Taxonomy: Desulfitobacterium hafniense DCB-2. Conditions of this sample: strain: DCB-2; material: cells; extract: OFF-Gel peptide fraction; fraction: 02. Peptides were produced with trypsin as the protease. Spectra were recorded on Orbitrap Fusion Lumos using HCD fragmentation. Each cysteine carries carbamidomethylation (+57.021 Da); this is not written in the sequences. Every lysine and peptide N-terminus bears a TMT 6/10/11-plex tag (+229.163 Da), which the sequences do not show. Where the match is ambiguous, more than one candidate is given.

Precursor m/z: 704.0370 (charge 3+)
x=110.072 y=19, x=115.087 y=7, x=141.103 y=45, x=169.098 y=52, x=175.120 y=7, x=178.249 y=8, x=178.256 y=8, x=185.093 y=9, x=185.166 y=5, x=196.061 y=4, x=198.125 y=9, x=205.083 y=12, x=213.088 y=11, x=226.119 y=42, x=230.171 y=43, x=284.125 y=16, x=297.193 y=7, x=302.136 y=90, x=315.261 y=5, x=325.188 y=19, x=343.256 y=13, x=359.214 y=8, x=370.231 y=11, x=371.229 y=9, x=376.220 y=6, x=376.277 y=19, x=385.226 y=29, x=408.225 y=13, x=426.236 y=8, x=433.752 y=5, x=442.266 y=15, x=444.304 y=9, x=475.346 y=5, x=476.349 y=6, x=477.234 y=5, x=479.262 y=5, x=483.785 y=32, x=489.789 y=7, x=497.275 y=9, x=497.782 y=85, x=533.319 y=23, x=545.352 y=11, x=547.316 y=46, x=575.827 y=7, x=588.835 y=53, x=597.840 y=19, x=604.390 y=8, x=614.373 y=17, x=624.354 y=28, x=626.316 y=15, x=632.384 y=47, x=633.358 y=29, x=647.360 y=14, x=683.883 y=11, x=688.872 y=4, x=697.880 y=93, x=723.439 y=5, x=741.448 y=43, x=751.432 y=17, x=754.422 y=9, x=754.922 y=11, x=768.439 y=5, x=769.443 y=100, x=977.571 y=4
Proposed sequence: LTTSHPQVTAELVSDPAD, very strong, 99%
Theoretical neutral mass: 2109.0793 Da
Share of listed intensity explained: 81%
From protein: Putative cell wall binding repeat 2-containing protein (Dhaf_4483, B8FWI6)
Precursor neutral mass: 2109.089 Da
Peptide ends: one end was not made by the enzyme
Identified fragments:
y2	205.083
y3	302.136
b1	343.256
b2	444.304
b3	545.352
b4	632.384
b5	769.443
b5(2+)	385.226
b6(2+)	433.752
b7(2+)	497.782
b8(2+)	547.316
b9(2+)	597.840
b10(2+)	633.358
b11(2+)	697.880
b12(2+)	754.422
y3-18	284.125
b4-18	614.373
b5-18	751.432
b5-18(2+)	376.220
b9-18(2+)	588.835
b10-18(2+)	624.354
b11-18(2+)	688.872
a1	315.261
a4	604.390
a5	741.448
internal PA-28	141.103
internal PA	169.098
internal DP-28	185.093
internal PQ-28	198.125
internal DP	213.088
internal PQ	226.119
internal PQV	325.188
internal PQVT	426.236
internal PQVTA	497.275
internal PQVTAE	626.316
imm(H)	110.072
tag ion	230.171
b12(2+) isotope	754.922